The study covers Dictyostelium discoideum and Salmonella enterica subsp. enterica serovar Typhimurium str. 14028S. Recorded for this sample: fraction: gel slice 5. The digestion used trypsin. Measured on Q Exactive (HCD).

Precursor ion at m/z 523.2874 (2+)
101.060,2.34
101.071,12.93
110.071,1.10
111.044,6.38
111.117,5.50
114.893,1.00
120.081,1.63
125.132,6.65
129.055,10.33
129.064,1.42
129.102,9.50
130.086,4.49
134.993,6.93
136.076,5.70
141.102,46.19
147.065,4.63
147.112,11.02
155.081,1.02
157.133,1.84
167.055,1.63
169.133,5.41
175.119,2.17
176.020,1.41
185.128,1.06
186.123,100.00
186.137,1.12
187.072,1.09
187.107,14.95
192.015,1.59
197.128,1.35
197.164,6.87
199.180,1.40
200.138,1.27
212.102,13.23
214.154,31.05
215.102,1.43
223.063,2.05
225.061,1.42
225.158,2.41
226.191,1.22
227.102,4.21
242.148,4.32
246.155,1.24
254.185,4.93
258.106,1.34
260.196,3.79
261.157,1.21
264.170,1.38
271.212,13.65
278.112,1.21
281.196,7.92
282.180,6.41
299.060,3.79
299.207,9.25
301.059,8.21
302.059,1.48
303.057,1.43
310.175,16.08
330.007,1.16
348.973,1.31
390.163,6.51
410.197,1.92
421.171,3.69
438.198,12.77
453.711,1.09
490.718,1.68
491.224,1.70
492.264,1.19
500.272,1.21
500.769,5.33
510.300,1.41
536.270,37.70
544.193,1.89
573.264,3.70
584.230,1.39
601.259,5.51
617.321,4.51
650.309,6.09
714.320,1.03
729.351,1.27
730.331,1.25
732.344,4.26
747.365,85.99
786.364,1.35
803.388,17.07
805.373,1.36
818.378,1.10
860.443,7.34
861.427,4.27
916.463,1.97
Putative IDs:
* [+57.0215]-KIPNPEYK | low, 55%
* K[+57.0215]IPNPEYK | very low, 35%
Same sequence; the site is what is uncertain.
Organism: Dictyostelium discoideum
Measured neutral mass: 1044.560 Da
Interpreted peaks under the best match:
y1-H2O+ 129.10
y1-NH3+ 130.09
imm(Y) 136.08
y1+ 147.11
b1+ 186.12
int PN 212.10
int PE 227.10
a2+ 271.21
b2-H2O+ 281.20
b2-NH3+ 282.18
b2+ 299.21
y2+ 310.18
int PEY 390.16
int PNPE 438.20
b4+ 510.30
y4+ 536.27
int PNPEY 601.26
y5+ 650.31
y6-H2O+ 729.35
y6+ 747.37
y7+ 860.44